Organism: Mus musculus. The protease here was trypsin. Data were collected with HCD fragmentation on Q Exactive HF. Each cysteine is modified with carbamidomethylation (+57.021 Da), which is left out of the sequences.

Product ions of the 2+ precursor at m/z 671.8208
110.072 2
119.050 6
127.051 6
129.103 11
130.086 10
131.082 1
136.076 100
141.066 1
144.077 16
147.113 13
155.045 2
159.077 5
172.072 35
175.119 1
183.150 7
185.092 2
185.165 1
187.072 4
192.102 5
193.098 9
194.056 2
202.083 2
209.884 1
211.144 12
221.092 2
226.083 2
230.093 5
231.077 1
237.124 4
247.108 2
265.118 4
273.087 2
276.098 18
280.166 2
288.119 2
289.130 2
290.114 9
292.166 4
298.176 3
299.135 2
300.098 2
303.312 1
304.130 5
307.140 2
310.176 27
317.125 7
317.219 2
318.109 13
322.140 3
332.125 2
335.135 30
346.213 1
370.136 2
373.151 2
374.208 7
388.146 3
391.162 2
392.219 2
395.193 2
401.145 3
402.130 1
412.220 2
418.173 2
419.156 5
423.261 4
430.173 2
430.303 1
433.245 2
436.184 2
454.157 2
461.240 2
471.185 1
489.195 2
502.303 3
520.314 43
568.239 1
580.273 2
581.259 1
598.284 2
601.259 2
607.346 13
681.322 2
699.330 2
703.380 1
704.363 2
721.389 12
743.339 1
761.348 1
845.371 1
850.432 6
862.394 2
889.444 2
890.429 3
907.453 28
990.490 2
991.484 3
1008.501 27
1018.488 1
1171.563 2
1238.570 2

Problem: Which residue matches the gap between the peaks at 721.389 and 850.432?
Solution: The interval measures 129.043 and matches glutamate (E), residue mass 129.043.

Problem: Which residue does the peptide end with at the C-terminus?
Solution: The residue is lysine (K).

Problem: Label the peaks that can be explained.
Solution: 147.113 -> y1 +K, 310.176 -> y2 +Y, 423.261 -> y3 +L, 520.314 -> y4 +P, 607.346 -> y5 +S, 721.389 -> y6 +N, 850.432 -> y7 +E, 907.453 -> y8 +G, 1008.501 -> y9 +T, 1171.563 -> y10 +Y, 172.072 -> b2 +NG, 335.135 -> b3 +Y, 436.184 -> b4 +T, 129.103 -> y1-H2O, 130.086 -> y1-NH3, 292.166 -> y2-H2O, 502.303 -> y4-H2O, 703.380 -> y6-H2O, 704.363 -> y6-NH3, 889.444 -> y8-H2O, 890.429 -> y8-NH3, 990.490 -> y9-H2O, 991.484 -> y9-NH3, 155.045 -> b2-NH3, 317.125 -> b3-H2O, 318.109 -> b3-NH3, 418.173 -> b4-H2O, 419.156 -> b4-NH3, 144.077 -> a2, 307.140 -> a3, 131.082 -> int(TG-CO), 141.066 -> int(TG-H2O), 159.077 -> int(TG), 183.150 -> int(PL-CO), 185.092 -> int(SP), 187.072 -> int(GE), 193.098 -> int(GY-CO), 202.083 -> int(NS), 211.144 -> int(PL), 221.092 -> int(GY), 237.124 -> int(YT-CO), 247.108 -> int(YT-H2O), 265.118 -> int(YT), 280.166 -> int(SPL-H2O), 288.119 -> int(TGE), 298.176 -> int(SPL), 299.135 -> int(NSP), 304.130 -> int(GYT-H2O), 322.140 -> int(GYT), 374.208 -> int(PLY), 388.146 -> int(GENS), 412.220 -> int(NSPL), 461.240 -> int(SPLY), 136.076 -> immonium Y

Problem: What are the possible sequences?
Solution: NGYTGENSPLYK, high, 99%

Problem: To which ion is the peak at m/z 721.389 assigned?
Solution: The m/z 721.389 peak is y6, meaning the last 6 residues (NSPLYK), charge 1+.

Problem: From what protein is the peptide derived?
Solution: Chitinase-like protein 4 (Chil4, Q91Z98), residues 219 to 230.